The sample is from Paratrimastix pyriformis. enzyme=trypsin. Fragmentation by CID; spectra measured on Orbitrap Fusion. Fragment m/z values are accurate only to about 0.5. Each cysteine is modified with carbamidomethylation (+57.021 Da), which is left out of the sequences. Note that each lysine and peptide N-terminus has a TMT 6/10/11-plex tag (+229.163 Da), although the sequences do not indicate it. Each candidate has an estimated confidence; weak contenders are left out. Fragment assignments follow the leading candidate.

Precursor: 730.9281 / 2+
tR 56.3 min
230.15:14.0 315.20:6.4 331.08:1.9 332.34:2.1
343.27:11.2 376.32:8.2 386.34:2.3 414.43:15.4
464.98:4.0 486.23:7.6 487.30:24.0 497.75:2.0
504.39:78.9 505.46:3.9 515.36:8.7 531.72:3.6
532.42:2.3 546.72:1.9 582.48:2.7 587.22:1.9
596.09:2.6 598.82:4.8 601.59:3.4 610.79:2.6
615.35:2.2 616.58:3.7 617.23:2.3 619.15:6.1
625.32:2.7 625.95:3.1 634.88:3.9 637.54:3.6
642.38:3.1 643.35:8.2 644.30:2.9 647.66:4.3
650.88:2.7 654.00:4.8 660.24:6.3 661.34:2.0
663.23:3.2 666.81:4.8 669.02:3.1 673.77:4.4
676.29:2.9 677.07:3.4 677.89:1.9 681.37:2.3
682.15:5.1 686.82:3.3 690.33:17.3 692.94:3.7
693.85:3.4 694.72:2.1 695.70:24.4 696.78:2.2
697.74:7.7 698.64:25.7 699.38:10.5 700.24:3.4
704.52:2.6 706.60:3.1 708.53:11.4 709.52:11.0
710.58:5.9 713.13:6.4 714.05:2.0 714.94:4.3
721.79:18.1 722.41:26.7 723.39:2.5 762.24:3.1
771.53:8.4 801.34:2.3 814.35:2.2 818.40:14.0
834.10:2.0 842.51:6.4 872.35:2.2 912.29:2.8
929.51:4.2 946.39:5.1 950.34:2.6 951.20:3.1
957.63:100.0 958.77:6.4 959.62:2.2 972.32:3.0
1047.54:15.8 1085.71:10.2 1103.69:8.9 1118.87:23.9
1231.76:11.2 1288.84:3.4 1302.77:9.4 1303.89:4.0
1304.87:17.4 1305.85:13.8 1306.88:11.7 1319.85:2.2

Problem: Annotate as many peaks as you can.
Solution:
y1	376.32
y2	504.39
y4	690.33
y5	818.40
y7	1047.54
y8	1118.87
b1	343.27
b2	414.43
b3	515.36
b4	643.35
b5	771.53
b6	842.51
b7	957.63
b8	1085.71
a1	315.20
a2	386.34
a3 or y2-NH3	487.30
precursor-H2O²⁺	721.79
y2 M+1	505.46
b4 M+1	644.30
b7 M+1	958.77

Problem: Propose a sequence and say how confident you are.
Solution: LATQQADQK
Confidence: near certain, 99%

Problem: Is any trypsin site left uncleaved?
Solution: No, none.

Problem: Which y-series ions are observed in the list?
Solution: y1, y2, y4, y5, y7 and y8.

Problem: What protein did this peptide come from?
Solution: CLASP N-terminal domain-containing protein (PAPYR_1986, A0ABQ8UV36), residues 419 to 427.